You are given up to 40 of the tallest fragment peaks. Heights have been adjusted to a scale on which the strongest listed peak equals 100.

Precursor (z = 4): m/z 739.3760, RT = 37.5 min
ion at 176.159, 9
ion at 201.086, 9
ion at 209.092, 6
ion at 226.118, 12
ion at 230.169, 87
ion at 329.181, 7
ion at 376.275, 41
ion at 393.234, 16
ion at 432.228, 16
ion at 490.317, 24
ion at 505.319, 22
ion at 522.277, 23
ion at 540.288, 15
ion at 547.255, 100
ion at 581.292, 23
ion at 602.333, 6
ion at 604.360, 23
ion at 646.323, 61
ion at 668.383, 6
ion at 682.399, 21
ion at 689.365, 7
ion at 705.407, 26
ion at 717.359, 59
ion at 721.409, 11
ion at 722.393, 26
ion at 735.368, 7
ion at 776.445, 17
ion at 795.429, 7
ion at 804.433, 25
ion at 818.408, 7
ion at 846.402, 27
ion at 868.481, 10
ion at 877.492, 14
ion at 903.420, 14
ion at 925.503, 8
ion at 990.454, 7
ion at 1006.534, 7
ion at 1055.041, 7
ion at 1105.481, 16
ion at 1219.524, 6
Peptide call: SDDVAEGSDNK(tmt)EDK(tmt)ETATNNK(tmt)
Match confidence: highly likely, 90%
PTMs: a TMT 6/10/11-plex tag on K11, a TMT 6/10/11-plex tag on K14 and a TMT 6/10/11-plex tag on K21; Formula: C112[13C]12H203N30[15N]3O49; Monoisotopic mass: 2953.4721 Da; Mass error: +0.9 ppm; Explained intensity: 36%
Labelled peaks: 376.28: y1, 490.32: y2, 604.36: y3, 705.41: y4, 776.45: y5, 877.49: y6, 1006.53: y7, 682.40: y8^2, 804.43: y10^2, 795.43: y10-18^2, 602.33: int. K(tmt)ED, 230.17: intact tag

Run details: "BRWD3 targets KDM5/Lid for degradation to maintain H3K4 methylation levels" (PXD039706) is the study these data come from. Sample source (organism): Drosophila melanogaster. Digestion protease: trypsin. The peptide ions were fragmented by HCD; the mass spectrometer was Orbitrap Fusion.